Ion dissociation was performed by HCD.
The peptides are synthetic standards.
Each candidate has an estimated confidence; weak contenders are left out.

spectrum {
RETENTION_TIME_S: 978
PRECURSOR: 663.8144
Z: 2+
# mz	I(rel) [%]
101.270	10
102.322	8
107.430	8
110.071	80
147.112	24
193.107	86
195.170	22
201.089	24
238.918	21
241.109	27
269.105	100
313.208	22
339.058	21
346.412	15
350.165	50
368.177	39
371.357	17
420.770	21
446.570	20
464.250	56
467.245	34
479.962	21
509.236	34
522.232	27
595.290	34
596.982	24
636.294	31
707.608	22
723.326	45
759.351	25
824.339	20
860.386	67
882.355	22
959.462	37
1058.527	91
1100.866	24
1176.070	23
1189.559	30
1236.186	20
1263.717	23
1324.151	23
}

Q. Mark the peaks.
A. y1 +K = 147.11, y4 +GPY = 464.25, y6 +GD = 636.29, y7 +S = 723.33, y8 +H = 860.39, y9 +V = 959.46, y10 +V = 1058.53, y11 +M = 1189.56, y11(2+) = 595.29, b2 +HM = 269.11, b3 +V = 368.18, b4 +V = 467.25, b10(2+) = 509.24, b3-H2O = 350.17, a2 = 241.11, imm(H) = 110.07

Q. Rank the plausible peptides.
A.
#1 HMVVHSGDGPYK | 99%

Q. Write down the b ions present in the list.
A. b2, b3, b4 and b10.

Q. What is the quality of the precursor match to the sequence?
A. Compared with the calculated m/z (663.8166), the error amounts to -3.3 ppm.

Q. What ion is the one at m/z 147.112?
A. The signal at m/z 147.112 is annotated y1: the last residue (K), charge 1+.